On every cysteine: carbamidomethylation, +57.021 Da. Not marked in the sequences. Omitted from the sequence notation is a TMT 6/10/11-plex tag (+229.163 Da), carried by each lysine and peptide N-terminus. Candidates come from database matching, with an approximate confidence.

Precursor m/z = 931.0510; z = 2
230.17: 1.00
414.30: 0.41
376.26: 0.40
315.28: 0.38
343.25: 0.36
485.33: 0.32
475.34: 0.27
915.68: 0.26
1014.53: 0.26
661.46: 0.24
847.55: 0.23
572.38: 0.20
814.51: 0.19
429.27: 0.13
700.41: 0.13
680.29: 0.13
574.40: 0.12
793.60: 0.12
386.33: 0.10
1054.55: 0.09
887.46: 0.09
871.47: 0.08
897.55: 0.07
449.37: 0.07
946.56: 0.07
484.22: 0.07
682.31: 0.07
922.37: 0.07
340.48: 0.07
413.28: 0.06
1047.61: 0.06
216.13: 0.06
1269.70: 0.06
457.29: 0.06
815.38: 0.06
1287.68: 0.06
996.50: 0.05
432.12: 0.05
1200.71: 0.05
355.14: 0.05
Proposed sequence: IAASQNTVWSVVK [99%]
Calculated mass: 1860.0875 Da; Precursor error: -0.0 ppm; Explained intensity: 68%; Source protein: Mitochondrial ornithine transporter 1 (Slc25a15, Q9WVD5)
Peak assignments: 414.30 b(2), 376.26 y(1), 315.28 a(1), 343.25 b(1), 485.33 b(3), 475.34 y(2), 915.68 b(7), 1014.53 b(8), 661.46 y(4), 847.55 y(5), 572.38 b(4), 814.51 b(6), 700.41 b(5), 574.40 y(3), 386.33 a(2), 887.46 a(7), 897.55 b(7)-H2O, 946.56 y(6), 682.31 b(5)-H2O, 1047.61 y(7), 1269.70 b(10)-H2O, 815.38 b(6) 13C, 1287.68 b(10), 996.50 b(8)-H2O, 1200.71 b(9)

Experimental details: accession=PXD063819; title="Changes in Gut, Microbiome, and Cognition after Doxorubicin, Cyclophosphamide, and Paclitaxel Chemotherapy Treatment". Sampled organism(s): Mus musculus. The digest was prepared with trypsin. These spectra were measured on Orbitrap Eclipse. Fragment m/z values are accurate only to about 0.5.